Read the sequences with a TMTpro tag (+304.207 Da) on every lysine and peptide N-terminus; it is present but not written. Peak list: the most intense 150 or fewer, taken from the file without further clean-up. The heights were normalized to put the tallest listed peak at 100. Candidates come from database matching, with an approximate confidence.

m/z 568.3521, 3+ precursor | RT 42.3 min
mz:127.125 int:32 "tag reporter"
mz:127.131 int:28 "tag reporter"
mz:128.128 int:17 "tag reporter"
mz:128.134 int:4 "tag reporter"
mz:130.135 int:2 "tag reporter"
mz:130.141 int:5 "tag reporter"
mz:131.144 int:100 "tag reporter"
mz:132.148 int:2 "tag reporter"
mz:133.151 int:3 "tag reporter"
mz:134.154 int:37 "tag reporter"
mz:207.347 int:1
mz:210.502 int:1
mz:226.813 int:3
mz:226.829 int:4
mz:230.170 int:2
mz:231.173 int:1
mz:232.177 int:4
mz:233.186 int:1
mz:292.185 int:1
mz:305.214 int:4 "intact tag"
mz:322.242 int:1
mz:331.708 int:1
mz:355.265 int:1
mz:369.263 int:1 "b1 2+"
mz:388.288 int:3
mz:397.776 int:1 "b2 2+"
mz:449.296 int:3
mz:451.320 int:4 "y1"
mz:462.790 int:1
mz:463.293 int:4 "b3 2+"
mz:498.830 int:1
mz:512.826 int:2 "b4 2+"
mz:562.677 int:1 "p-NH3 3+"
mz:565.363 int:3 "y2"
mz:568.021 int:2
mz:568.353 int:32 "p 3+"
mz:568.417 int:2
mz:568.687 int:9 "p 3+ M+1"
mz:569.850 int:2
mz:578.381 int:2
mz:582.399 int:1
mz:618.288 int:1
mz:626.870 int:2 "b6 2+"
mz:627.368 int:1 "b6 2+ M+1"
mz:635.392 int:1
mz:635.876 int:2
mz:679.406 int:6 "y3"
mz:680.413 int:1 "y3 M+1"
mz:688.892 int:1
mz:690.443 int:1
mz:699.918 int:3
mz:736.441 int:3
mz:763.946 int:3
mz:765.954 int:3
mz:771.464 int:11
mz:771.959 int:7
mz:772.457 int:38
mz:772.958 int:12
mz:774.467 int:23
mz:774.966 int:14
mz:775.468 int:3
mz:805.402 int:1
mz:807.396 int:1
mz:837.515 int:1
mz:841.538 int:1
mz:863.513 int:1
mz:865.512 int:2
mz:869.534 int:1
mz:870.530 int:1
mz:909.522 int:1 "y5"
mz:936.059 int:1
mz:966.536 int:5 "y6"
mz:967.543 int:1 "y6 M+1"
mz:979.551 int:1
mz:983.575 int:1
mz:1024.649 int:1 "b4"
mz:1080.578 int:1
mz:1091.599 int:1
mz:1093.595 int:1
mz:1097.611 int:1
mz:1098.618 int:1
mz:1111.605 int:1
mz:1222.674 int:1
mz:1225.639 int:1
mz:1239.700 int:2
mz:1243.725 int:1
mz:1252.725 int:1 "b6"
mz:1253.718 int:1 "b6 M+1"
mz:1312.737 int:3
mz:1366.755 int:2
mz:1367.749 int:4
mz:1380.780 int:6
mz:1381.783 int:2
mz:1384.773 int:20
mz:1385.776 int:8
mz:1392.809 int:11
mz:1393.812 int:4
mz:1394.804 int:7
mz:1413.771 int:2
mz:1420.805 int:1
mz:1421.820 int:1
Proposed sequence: KGMVNNK
Estimated probability: 0.90
Modifications: only the fixed ones; Formula: C56[13C]21H134N14[15N]6O19S; Calculated mass: 1702.0381 Da; Share of listed intensity explained: 55%; Bonds covered: 6 of 6; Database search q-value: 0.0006; Measured neutral mass: 1702.034 Da

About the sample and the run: Protein cleavage by trypsin. Mass spectrometer used: Orbitrap Fusion Lumos.